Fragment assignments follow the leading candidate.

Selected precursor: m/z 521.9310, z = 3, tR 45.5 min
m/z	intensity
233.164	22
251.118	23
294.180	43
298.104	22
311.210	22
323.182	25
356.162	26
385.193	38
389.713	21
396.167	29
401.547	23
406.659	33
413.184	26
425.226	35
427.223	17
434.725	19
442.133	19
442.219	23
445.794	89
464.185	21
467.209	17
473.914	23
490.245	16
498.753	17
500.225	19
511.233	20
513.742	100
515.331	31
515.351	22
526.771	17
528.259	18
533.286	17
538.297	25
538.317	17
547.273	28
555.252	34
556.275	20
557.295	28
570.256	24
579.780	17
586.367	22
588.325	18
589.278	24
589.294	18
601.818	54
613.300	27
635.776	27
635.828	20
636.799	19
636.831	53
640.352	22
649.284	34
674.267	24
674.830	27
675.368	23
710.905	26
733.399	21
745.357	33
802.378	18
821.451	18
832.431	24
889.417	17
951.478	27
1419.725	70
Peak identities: 294.180 = y2 +FK, 425.226 = y3 +M, 538.297 = y4 +L, 675.368 = y5 +H, 951.478 = y7 +FE, 636.831 = y10^2 +AHL, 1419.725 = y11 +F, 473.914 = y11^3, 500.225 = b5, 613.300 = b6 +L, 889.417 = b8 +FE, 513.742 = b9^2 +H, 511.233 = int(EHLM)
Leading candidate: SGFAHLFEHLMFK, very high
Formula: C75H106N18O17S
Calculated monoisotopic mass: 1562.7704 Da
Precursor error: +0.5 ppm
Explained intensity: 28%
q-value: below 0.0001
Organism: Caulobacter vibrioides
Measured neutral mass: 1562.771 Da
Residues whose order the peaks leave open: S1-G2, A4-H5, F7-E8, F12-K13

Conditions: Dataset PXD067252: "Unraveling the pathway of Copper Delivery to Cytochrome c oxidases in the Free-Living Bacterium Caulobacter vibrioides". The sample was sourced from Caulobacter vibrioides NA1000. Recorded for this sample: strain: NA1000; material: whole cells. The digest was prepared with trypsin. Data acquired on timsTOF Pro.